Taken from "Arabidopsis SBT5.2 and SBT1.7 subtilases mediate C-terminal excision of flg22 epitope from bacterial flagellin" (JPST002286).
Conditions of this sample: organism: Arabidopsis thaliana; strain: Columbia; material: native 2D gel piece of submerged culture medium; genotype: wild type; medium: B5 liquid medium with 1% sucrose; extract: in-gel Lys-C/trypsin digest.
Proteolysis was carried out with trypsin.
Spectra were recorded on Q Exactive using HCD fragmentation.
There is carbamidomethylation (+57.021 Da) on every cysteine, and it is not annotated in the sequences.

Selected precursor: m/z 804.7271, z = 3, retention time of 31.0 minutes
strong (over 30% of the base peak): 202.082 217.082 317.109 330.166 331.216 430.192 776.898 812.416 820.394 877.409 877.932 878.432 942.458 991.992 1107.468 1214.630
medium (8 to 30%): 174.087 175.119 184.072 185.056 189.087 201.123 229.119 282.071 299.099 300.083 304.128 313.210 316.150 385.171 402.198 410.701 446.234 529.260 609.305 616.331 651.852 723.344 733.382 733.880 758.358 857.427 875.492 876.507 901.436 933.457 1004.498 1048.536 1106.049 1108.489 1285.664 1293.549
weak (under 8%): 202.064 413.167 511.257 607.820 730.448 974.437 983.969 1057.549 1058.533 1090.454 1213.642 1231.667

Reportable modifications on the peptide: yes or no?
No modifications to list.

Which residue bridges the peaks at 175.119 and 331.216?
The peaks are 156.097 apart, matching arginine (R) with residue mass 156.101.

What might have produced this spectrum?
NSDIVEMASYAPLFVNTNDRR
How sure: confident, 99%
Other contenders: none found

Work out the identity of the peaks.
174.087 [a2]; 175.119 [y1]; 184.072 [b2-H2O]; 185.056 [b2-NH3]; 201.123 [internal DI-CO]; 202.082 [b2]; 229.119 [internal DI]; 299.099 [b3-H2O]; 300.083 [b3-NH3]; 313.210 [y2-H2O]; 316.150 [internal SDI]; 317.109 [b3]; 331.216 [y2]; 402.198 [a4]; 413.167 [b4-NH3]; 430.192 [b4]; 511.257 [y8(2+)]; 529.260 [b5]; 607.820 [y10-NH3(2+)]; 616.331 [y10(2+)]; 651.852 [y11(2+)]; 733.382 [y12(2+)]; 733.880 [y12(2+) isotope]; 758.358 [y6-NH3]; 776.898 [y13(2+)]; 812.416 [y14(2+)]; 857.427 [y7-NH3]; 877.932 [y15(2+)]; 878.432 [y15(2+) isotope]; 933.457 [y16-H2O(2+)]; 942.458 [y16(2+)]; 991.992 [y17(2+)]; 1004.498 [y8-NH3]; 1048.536 [y18(2+)]; 1106.049 [y19(2+)]; 1213.642 [y10-H2O]; 1214.630 [y10-NH3]; 1231.667 [y10]; 1285.664 [y11-NH3]
Probable second peptide in the scan: SELVGGWGGDYWDDGPNYDGVR, charge 3, m/z 805.35; its peaks: 217.082 [b2]; 330.166 [b3]; 446.234 [y4]; 723.344 [y6]; 820.394 [y7]; 1107.468 [y10]; 1293.549 [y11]